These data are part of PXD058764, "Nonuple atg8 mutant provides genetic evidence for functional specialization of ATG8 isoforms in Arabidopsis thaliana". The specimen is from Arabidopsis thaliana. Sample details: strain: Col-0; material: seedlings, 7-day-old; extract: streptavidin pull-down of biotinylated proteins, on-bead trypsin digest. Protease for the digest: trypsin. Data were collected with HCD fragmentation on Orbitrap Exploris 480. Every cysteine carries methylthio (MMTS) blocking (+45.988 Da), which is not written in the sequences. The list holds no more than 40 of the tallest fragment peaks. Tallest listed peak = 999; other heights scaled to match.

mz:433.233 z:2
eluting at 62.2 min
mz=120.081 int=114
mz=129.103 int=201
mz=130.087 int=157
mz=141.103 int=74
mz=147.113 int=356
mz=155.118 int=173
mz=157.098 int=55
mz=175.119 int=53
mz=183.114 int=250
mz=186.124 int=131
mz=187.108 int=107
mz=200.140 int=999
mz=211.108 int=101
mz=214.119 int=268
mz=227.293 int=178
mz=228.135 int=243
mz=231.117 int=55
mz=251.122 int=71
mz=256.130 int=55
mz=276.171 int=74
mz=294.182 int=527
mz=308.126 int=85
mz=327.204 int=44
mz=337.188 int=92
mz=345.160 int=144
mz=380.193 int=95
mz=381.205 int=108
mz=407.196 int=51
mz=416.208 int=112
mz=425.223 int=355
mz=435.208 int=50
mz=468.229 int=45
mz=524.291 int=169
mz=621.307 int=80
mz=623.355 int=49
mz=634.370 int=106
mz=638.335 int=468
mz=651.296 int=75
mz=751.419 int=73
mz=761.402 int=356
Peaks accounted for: 147.113 (y1+), 294.182 (y2+), 425.223 (y3+), 524.291 (y4+), 638.335 (y5+), 751.419 (y6+), 228.135 (b2+), 129.103 (y1-H2O+), 130.087 (y1-NH3+), 276.171 (y2-H2O+), 621.307 (y5-NH3+), 211.108 (b2-NH3+), 200.140 (a2+), 186.124 (int(NV-CO)), 214.119 (int(NV)), 231.117 (int(VM)), 327.204 (int(LNV)), 345.160 (int(NVM)), 120.081 (F immonium)
Putative IDs:
1. NLNVMFK (confident)
Chemical formula: C39H64N10O10S; Neutral mass: 864.451 Da; Order taken from the database: none